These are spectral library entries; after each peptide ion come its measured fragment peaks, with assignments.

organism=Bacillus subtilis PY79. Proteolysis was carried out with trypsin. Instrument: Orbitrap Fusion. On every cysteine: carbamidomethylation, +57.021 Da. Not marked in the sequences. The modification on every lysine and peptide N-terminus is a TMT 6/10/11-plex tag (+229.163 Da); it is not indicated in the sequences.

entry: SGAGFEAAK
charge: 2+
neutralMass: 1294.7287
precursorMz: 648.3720
masses: [120.0812, 143.1183, 175.1195, 176.1602, 185.1290, 188.1602, 213.1241, 230.1505, 230.1710, 240.1351, 248.1817, 258.1457, 259.2668, 289.2084, 297.1568, 315.1675, 317.2034, 330.2351, 358.2303, 374.2252, 376.2771, 417.2677, 445.2629, 447.3146, 459.2783, 502.2843, 518.3521, 521.2943, 557.2812, 621.2784, 621.3595, 639.8702, 641.3022, 650.3563, 658.3293, 722.3277, 750.4011, 771.4136, 776.4533, 778.3964, 795.4670, 822.4329, 849.4331, 851.4819, 852.4885, 890.4512, 918.4820, 920.4719, 921.4736, 923.5259, 938.4838, 975.5030, 980.5443, 982.4826, 991.4987, 1044.5247, 1062.5349, 1067.5787, 1074.5746, 1120.5924, 1126.5343, 1137.6113, 1138.6143, 1232.7097]
heights: [3, 28, 2, 4, 2, 4, 3, 2, 26, 3, 2, 2, 100, 3, 5, 2, 4, 1, 2, 4, 10, 4, 4, 5, 1, 5, 6, 1, 5, 2, 4, 2, 1, 4, 11, 3, 3, 8, 3, 9, 2, 2, 6, 1, 3, 2, 4, 1, 4, 2, 2, 16, 4, 2, 1, 1, 19, 6, 2, 5, 1, 2, 46, 2]
assignment: ["imm F", null, null, null, null, null, null, null, "cleaved tag", null, null, null, null, "a(1)", null, null, "b(1)", null, null, "b(2)", "y(1)", "a(3)", "b(3)", "y(2)", null, "b(4)", "y(3)", null, null, null, null, null, null, null, null, null, "a(6)", null, "y(5)-H2O", "b(6)", null, null, "b(7)", "y(6)", null, null, null, "b(8)", null, null, null, null, null, null, null, null, null, null, null, null, null, null, null, null]
Confidence: almost certain, 99%

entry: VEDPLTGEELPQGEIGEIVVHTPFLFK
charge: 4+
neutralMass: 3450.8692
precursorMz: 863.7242
masses: [102.0553, 110.0716, 115.0869, 120.0811, 159.0768, 187.0718, 226.1192, 230.1708, 239.1146, 241.0826, 259.0933, 259.2687, 283.1410, 288.1200, 298.1043, 300.1564, 301.2446, 315.1311, 316.1148, 329.2397, 376.2769, 384.1895, 395.2406, 399.2252, 412.1843, 417.1630, 458.2830, 523.3461, 525.2687, 573.3101, 636.4304, 670.3638, 711.3337, 755.4526, 783.4474, 796.4220, 824.4186, 840.4739, 856.5050, 866.4843, 880.5519, 884.4955, 923.4916, 937.5731, 941.5167, 981.5992, 1022.5579, 1042.5640, 1052.5487, 1070.5620, 1071.1080, 1100.6466, 1118.6586, 1171.6078, 1199.6013, 1217.7268, 1312.6859, 1316.7957, 1597.9348, 1616.9419, 1897.0819, 1915.1067, 2026.1365, 2122.1885]
heights: [6, 11, 6, 4, 9, 15, 18, 20, 6, 4, 6, 46, 9, 9, 4, 9, 5, 4, 6, 8, 23, 5, 5, 5, 21, 4, 11, 24, 7, 100, 17, 42, 14, 14, 55, 4, 10, 4, 5, 30, 96, 32, 25, 5, 18, 28, 6, 5, 5, 24, 7, 18, 25, 9, 45, 11, 12, 7, 4, 4, 6, 6, 4, 5]
assignment: ["imm E", "imm H", null, "imm F", "int(TG)", "int(GE)", "int(PQ)", "cleaved tag", "int(HT)", "int(EE-H2O)", "int(EE)", null, "int(PQG)", "int(TGE)", "int(GEE-H2O)", "int(GEI)", "a(1)", "int(QGE)", "int(GEE)", "b(1)", "y(1)", null, null, "int(GEIV)", "int(PQGE)", "int(TGEE)", "b(2)", "y(2)", "int(PQGEI)", "b(3)", "y(3)", "b(4)", null, "a(5)", "b(5)", null, null, null, "y(13)-NH3++", "b(6)-H2O", "y(5)", "b(6)", null, null, "b(7)", "y(6)", null, "a(8)", "b(8)-H2O", "b(8)", null, "y(7)-H2O", "y(7)", "a(9)", "b(9)", "y(8)", "b(10)", "y(9)", "y(12)-H2O", null, "y(15)-H2O", "y(15)", "y(16)-NH3", "y(17)-H2O"]
Confidence: almost certain, 99%

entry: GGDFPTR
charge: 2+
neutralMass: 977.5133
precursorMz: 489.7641
masses: [110.0713, 112.0870, 115.0866, 116.0706, 120.0808, 136.0757, 158.0925, 171.1129, 175.1190, 176.1597, 181.0973, 188.1597, 199.1079, 216.1344, 230.1704, 248.1810, 259.1405, 259.1971, 259.2622, 259.2742, 261.2805, 276.1672, 287.1921, 313.1878, 317.2027, 338.1831, 344.2138, 345.1974, 356.1936, 361.2399, 373.2203, 376.2765, 386.2604, 387.2562, 391.1155, 433.2984, 441.1991, 459.2411, 467.7522, 473.1928, 473.2930, 473.3297, 475.3452, 476.2639, 502.2785, 503.2631, 516.2626, 516.3355, 520.2891, 574.4141, 578.3151, 606.3104, 615.4038, 692.3391, 703.3633, 749.3605, 760.3831, 776.4162, 786.3984, 803.3734, 804.4133, 820.3928, 915.4756, 960.5140]
heights: [12, 3, 2, 2, 7, 6, 6, 3, 31, 5, 2, 6, 4, 3, 46, 14, 5, 3, 83, 80, 3, 2, 3, 3, 3, 2, 3, 2, 18, 2, 9, 27, 2, 11, 2, 3, 2, 100, 3, 2, 6, 5, 4, 3, 2, 7, 2, 2, 71, 2, 11, 50, 2, 2, 4, 8, 2, 4, 2, 12, 2, 54, 3, 4]
assignment: [null, "imm R-NH3", null, null, "imm F", null, "y(1)-NH3", "int(PT-CO)", "y(1)", null, "int(PT-H2O)", null, "int(PT)", null, "cleaved tag", null, "y(2)-NH3", "a(1)", null, null, null, "y(2)", "b(1)", null, null, null, "b(2)", null, "y(3)-NH3", null, "y(3)", null, null, null, null, null, null, "b(3)", null, null, null, null, null, null, "y(4)-H2O", "y(4)-NH3", null, null, "y(4)", null, "a(4)", "b(4)", null, "y(6)", "b(5)", null, null, "a(6)", "b(6)-H2O", null, "b(6)", null, null, null]
Confidence: almost certain, 99%

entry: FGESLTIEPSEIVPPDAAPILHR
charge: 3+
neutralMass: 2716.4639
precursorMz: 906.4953
masses: [110.0712, 120.0811, 136.0760, 167.0819, 175.1194, 176.1601, 178.2321, 185.0925, 188.1602, 200.1400, 230.1708, 248.1814, 256.1299, 259.2679, 284.1249, 296.1250, 304.1627, 314.1356, 327.1673, 359.2141, 376.2769, 452.2152, 545.2784, 563.3042, 635.4009, 650.3367, 701.8889, 735.4255, 763.4218, 777.4752, 792.4391, 846.4587, 860.4415, 864.4689, 892.5024, 893.5045, 959.5425, 977.5522, 978.5047, 989.5561, 990.5576, 1017.5587, 1070.5869, 1074.5872, 1086.6073, 1087.6101, 1106.5883, 1107.5940, 1159.6755, 1187.6730, 1219.6442, 1243.6375, 1258.7445, 1286.7419, 1318.7150, 1401.7640, 1420.7196, 1433.7378, 1500.8364, 1613.9205, 1741.9763, 1770.9752, 1928.0416, 2561.3511]
heights: [7, 4, 7, 5, 11, 5, 4, 4, 4, 3, 33, 7, 3, 100, 4, 8, 5, 6, 4, 4, 10, 5, 8, 6, 8, 9, 5, 3, 10, 15, 6, 10, 5, 24, 3, 8, 5, 9, 6, 4, 12, 19, 3, 8, 12, 41, 11, 31, 12, 11, 6, 4, 4, 5, 6, 53, 3, 4, 14, 5, 3, 4, 4, 9]
assignment: ["imm H", "imm F", null, null, "y(1)", null, null, null, null, null, "cleaved tag", null, null, null, "int(PDA)", "int(EPS-H2O)", null, "int(EPS)", null, null, null, "int(PPDAA)", null, "b(3)", "y(5)", "b(4)", null, "a(5)", "b(5)", "y(7)", null, "b(6)-H2O", null, "b(6)", "y(8)", null, "b(7)-H2O", "b(7)", null, "y(9)", null, null, null, null, "y(10)", null, "b(8)", null, null, null, null, null, null, null, null, null, null, null, null, null, null, null, null, null]
Confidence: almost certain, 99%

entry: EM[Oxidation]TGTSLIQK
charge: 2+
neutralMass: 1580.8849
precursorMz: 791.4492
masses: [176.1601, 188.1601, 230.1708, 248.1816, 259.2679, 273.2133, 317.2271, 330.2351, 331.2190, 359.2140, 376.2769, 414.2566, 433.2988, 435.3041, 442.2515, 451.2306, 487.3098, 504.3363, 506.2503, 515.3042, 543.2991, 547.3867, 600.3213, 617.4206, 661.4736, 673.3744, 701.3694, 716.4348, 730.5032, 737.4414, 747.5042, 748.5054, 759.4532, 760.4066, 770.3910, 774.4850, 783.9412, 788.4019, 817.5372, 852.3994, 867.5959, 873.4902, 883.4753, 901.4861, 918.5850, 965.4838, 975.6066, 986.5740, 1014.5695, 1076.6538, 1078.5698, 1084.6228, 1095.7698, 1142.6307, 1159.6888, 1160.6516, 1288.7345, 1315.7404, 1341.7590, 1342.7524, 1359.7660, 1424.7657, 1499.8884, 1581.8909]
heights: [4, 3, 33, 2, 100, 3, 2, 3, 15, 12, 16, 2, 4, 5, 4, 2, 3, 14, 2, 2, 3, 2, 3, 8, 2, 2, 5, 6, 6, 4, 2, 25, 46, 2, 4, 15, 3, 11, 7, 2, 7, 4, 5, 13, 2, 2, 18, 2, 11, 5, 2, 4, 4, 5, 6, 2, 4, 2, 2, 5, 31, 2, 7, 6]
assignment: [null, null, "cleaved tag", null, null, null, null, null, "a(1)", "b(1)", "y(1)", null, null, null, "b(2)-CH4SO", null, "y(2)-NH3", "y(2)", "b(2)", null, "b(3)-CH4SO", null, "b(4)-CH4SO", "y(3)", null, null, "b(5)-CH4SO", null, "y(4)", null, null, null, "prec-CH4SO++", null, null, null, null, "b(6)-CH4SO", "y(5)", "b(6)", null, null, null, "b(7)-CH4SO", "y(6)", "b(7)", "y(7)", null, "b(8)-CH4SO", "y(8)", "b(8)", null, null, "b(9)-CH4SO", "y(9)-CH4SO", null, null, null, null, null, null, null, null, "prec"]
Confidence: almost certain, 99%

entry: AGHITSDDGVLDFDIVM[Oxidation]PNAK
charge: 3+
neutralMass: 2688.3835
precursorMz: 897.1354
masses: [120.0811, 166.0868, 176.1602, 201.1239, 212.1036, 229.1189, 230.1709, 235.1084, 259.2667, 263.1035, 272.1250, 301.2083, 328.1878, 358.2300, 376.2770, 378.1309, 447.3145, 451.2994, 467.2945, 476.1645, 491.2152, 495.2895, 500.2845, 544.3310, 561.3577, 572.3267, 580.3788, 608.3738, 641.3845, 656.4029, 658.4109, 665.3960, 691.4106, 709.4221, 714.4244, 741.4479, 760.4328, 778.4434, 796.4544, 805.4467, 840.5158, 893.4692, 904.5146, 911.4813, 929.4944, 953.6014, 980.5026, 1008.4997, 1026.5076, 1037.5234, 1055.5343, 1065.5182, 1068.6287, 1083.5286, 1136.5942, 1154.6019, 1164.5863, 1182.5974, 1295.6816, 1392.6991, 1410.7085, 1654.7976, 1672.8074, 2625.4009]
heights: [5, 8, 3, 4, 3, 6, 22, 4, 50, 5, 2, 4, 3, 7, 20, 6, 25, 3, 16, 3, 6, 53, 2, 4, 16, 3, 9, 37, 6, 2, 100, 2, 10, 28, 4, 31, 4, 7, 11, 8, 17, 6, 5, 49, 2, 3, 5, 5, 37, 3, 16, 15, 4, 100, 14, 32, 7, 45, 8, 4, 24, 3, 16, 2]
assignment: ["imm F", null, null, "int(LD-CO)", "int(PN)", "int(LD)", "cleaved tag", "int(DF-CO)", null, "int(DF)", "int(DGV)", "b(1)", "int(VLD)", "b(2)", "y(1)", "int(DFD)", "y(2)", null, "a(3)", null, "int(LDFD)", "b(3)", null, "y(3)-NH3", "y(3)", null, "a(4)", "b(4)", "y(4)-NH3", null, "y(4)", null, "b(5)-H2O", "b(5)", null, "y(5)-CH4SO", null, "b(6)-H2O", "b(6)", "y(5)", "y(6)-CH4SO", "b(7)-H2O", "y(6)", "b(7)", null, "y(7)-CH4SO", null, "b(8)-H2O", "b(8)", null, "a(9)", "b(9)-H2O", "y(8)-CH4SO", "b(9)", null, "a(10)", "b(10)-H2O", "b(10)", "b(11)", "b(12)-H2O", "b(12)", "b(14)-H2O", "b(14)", null]
Confidence: almost certain, 99%